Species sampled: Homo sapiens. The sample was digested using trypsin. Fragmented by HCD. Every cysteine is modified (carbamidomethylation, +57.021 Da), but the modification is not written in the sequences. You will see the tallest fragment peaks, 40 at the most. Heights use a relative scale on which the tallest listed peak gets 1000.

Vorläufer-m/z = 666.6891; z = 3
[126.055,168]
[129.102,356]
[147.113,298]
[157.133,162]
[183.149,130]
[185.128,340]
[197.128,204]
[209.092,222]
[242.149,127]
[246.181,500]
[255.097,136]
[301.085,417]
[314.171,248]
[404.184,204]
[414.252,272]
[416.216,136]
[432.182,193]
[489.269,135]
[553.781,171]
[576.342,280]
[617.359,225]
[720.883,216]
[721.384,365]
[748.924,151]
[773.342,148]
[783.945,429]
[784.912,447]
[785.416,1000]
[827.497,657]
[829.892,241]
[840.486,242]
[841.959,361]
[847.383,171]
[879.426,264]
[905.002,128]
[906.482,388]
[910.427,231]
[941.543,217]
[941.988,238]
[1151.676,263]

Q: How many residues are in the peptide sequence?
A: It has 17 residues.

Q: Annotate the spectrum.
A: 147.113 is y1 | 246.181 is y2 | 489.269 is y4 | 617.359 is y5 | 827.497 is y7 | 414.252 is y7(2+) | 941.543 is y8 | 1151.676 is y10 | 576.342 is y10(2+) | 783.945 is y14(2+) | 840.486 is y15(2+) | 905.002 is y16(2+) | 432.182 is b3 | 847.383 is b7 | 129.102 is y1-H2O | 255.097 is b2-CH4SO | 301.085 is b2-H2O | 404.184 is a3 | 157.133 is int(IA-CO) | 185.128 is int(IA) | 314.171 is int(EIA) | 416.216 is int(ATKD)

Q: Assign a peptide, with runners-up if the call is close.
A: (ac)-M(ox)EIATKDPLNPIKQDVK (99%)